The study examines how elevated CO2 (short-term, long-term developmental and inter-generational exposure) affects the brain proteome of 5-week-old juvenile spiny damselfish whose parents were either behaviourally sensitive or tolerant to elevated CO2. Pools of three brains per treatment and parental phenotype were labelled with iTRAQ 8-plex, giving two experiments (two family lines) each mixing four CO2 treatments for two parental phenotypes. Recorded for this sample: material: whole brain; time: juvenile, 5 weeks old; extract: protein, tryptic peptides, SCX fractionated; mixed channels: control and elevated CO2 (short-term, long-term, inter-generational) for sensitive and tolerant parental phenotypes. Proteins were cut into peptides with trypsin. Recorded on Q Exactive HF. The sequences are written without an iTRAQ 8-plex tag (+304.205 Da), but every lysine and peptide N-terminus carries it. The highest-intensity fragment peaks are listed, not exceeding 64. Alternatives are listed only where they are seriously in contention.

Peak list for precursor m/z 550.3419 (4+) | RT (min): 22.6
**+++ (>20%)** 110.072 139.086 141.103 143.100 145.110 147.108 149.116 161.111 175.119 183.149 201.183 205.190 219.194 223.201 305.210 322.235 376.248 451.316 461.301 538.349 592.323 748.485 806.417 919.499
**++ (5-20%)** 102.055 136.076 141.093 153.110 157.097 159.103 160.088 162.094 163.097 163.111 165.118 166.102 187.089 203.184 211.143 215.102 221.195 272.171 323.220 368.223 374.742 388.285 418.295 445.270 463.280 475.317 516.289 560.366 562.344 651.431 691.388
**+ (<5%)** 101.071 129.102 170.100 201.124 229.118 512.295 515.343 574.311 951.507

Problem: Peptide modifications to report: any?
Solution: The answer is no.

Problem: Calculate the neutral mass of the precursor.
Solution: Take the m/z, subtract 1.00728, multiply what remains by 4, and you get 2197.338 Da.

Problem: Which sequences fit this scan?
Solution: ASEVDLVKPLSK, confident, 99%

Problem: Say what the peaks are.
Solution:
imm(E) 102.055
cleaved tag 305.210
y(4) 2+ 374.742
b(1) 376.248
b(2)-H2O 445.270
y(1) 451.316
b(2) 463.280
y(2) 538.349
b(3)-H2O 574.311
b(3) 592.323
y(3) 651.431
b(4) 691.388
y(4) 748.485
b(5) 806.417
b(6) 919.499

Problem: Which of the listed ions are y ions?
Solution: y1, y2, y3 and y4.